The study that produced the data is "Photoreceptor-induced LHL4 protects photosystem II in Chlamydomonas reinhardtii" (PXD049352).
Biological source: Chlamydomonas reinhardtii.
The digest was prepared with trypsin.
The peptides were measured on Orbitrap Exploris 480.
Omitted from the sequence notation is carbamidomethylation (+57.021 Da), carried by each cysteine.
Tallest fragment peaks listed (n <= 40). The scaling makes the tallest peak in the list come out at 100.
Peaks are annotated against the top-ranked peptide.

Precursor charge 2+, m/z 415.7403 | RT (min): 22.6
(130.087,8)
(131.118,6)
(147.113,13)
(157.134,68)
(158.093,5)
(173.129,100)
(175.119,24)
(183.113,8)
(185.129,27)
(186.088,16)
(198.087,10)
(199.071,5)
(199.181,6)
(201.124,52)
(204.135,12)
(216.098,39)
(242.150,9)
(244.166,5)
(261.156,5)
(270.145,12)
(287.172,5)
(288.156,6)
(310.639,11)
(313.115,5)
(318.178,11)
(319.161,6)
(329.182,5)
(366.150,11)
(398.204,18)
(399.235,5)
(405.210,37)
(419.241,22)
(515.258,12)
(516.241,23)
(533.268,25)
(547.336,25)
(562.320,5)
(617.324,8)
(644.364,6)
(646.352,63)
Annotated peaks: 130.087 = y1-NH3, 147.113 = y1, 157.134 = a2, 185.129 = b2, 198.087 = internal-QS-H2O, 204.135 = y2, 216.098 = internal-QS, 242.150 = internal-LQ, 261.156 = y3, 318.178 = y4, 329.182 = internal-LQS, 405.210 = y5, 515.258 = y6-H2O, 516.241 = y6-NH3, 533.268 = y6, 646.352 = y7
ID: ALLQSGGGK
Confidence: 99%
PTMs: none | Chemical formula: C35H63N11O12 | Theoretical neutral mass: 829.4658 Da | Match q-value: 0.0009 | Organism: Chlamydomonas reinhardtii | Observed mass: 829.466 Da